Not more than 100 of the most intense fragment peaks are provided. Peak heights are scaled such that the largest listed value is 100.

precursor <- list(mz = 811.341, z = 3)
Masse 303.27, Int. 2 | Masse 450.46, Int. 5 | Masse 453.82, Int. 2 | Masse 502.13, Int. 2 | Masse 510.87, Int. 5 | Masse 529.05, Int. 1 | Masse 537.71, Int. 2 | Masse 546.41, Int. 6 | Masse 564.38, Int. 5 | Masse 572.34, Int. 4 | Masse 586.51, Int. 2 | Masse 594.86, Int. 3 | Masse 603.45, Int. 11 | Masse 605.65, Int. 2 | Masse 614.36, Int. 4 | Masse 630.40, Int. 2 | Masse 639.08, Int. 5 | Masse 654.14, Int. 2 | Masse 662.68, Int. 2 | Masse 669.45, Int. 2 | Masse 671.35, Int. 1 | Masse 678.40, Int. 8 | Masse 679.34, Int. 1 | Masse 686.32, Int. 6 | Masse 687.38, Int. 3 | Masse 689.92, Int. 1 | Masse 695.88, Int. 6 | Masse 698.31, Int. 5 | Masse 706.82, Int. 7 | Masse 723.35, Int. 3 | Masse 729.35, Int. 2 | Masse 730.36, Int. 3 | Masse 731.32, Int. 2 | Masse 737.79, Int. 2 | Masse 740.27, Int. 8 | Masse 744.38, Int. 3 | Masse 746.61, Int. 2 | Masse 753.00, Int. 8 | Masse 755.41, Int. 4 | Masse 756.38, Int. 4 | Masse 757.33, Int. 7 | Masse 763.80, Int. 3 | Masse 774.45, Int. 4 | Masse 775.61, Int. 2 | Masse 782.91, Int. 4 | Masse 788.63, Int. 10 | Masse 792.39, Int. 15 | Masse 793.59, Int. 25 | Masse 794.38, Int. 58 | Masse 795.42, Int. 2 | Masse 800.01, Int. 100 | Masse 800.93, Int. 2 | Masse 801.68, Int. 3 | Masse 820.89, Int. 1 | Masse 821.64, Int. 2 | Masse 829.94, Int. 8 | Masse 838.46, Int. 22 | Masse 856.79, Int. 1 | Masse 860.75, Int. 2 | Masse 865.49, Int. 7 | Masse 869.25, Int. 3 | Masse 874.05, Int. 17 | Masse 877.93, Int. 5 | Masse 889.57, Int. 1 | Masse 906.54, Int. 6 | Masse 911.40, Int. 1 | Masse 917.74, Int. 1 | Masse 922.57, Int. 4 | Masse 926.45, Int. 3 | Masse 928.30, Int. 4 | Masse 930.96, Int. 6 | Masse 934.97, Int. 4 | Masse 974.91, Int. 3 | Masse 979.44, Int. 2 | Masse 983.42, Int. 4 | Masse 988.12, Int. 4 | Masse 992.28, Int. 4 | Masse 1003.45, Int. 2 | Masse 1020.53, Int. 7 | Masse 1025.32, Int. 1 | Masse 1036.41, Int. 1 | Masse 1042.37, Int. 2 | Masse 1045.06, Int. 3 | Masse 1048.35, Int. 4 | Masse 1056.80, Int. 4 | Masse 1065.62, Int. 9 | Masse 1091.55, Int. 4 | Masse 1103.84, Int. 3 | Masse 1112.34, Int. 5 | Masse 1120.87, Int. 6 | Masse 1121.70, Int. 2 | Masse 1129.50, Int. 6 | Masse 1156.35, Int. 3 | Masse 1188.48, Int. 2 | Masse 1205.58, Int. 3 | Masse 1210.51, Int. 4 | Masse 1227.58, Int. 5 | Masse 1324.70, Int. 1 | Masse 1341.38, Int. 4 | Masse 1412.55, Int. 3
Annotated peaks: 303.27 [y2 +QR]; 564.38 [y4 +NF]; 678.40 [y5 +N]; 792.39 [y6 +N]; 906.54 [y7 +N]; 1020.53 [y8 +N]; 1091.55 [y9 +A]; 1205.58 [y10 +N]; 603.45 [y10++]; 695.88 [y12++ +NA]; 753.00 [y13++ +N]; 838.46 [y15++ +GN]; 874.05 [y16++ +A]; 930.96 [y17++ +N]; 988.12 [y18++ +N]; 1045.06 [y19++ +N]; 572.34 [b5]; 686.32 [b6 +N]; 757.33 [b7 +A]; 1042.37 [b10 +GNN]; 1227.58 [b12 +NA]; 614.36 [b12++]; 1412.55 [b14 +NA]; 706.82 [b14++]; 877.93 [b17++ +NNN]; 934.97 [b18++ +N]; 1065.62 [b20++ +NF]; 1129.50 [b21++ +Q]; 774.45 [y6-H2O]; 740.27 [b7-NH3]; 1210.51 [b12-NH3]; 679.34 [y5 13C]; 687.38 [b6 13C]
Peptide: DNNNNNAGNNNANANNNNNFQR, probability 0.99
Modified residues: none; Molecular formula: C91H138N40O40; Calculated mass: 2430.9994 Da; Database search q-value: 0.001; Order not fixed by the main ion series: D1-N3, G8-N9, N11-A12, N19-F20

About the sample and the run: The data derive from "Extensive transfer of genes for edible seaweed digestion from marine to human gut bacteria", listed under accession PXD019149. Material from Bacteroides thetaiotaomicron was analysed. The sample: strain: 3731. The proteins underwent trypsin digestion. The instrument in this experiment was LTQ Orbitrap Classic. Fragments were measured at unit resolution, so match them within 0.5 m/z.